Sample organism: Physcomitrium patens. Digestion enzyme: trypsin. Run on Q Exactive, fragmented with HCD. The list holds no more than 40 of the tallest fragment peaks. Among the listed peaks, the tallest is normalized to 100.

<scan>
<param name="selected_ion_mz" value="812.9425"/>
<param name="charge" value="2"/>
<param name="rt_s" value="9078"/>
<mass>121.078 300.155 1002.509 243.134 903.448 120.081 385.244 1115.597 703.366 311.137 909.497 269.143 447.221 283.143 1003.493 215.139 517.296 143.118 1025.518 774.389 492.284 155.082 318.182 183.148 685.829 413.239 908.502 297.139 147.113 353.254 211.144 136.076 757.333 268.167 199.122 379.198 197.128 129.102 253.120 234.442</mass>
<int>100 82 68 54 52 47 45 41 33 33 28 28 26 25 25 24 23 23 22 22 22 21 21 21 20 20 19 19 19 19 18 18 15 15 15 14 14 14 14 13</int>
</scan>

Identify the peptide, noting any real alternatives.
ELGPLLVEAGEAEAVK
Reliability: almost certain, 99%

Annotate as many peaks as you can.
{"147.113": "y1", "517.296": "y5", "703.366": "y7", "774.389": "y8", "903.448": "y9", "1002.509": "y10", "1115.597": "y11", "243.134": "b2", "300.155": "b3", "129.102": "y1-H2O", "379.198": "b4-H2O", "492.284": "b5-H2O", "215.139": "a2", "268.167": "internal LGP", "413.239": "internal LVEA"}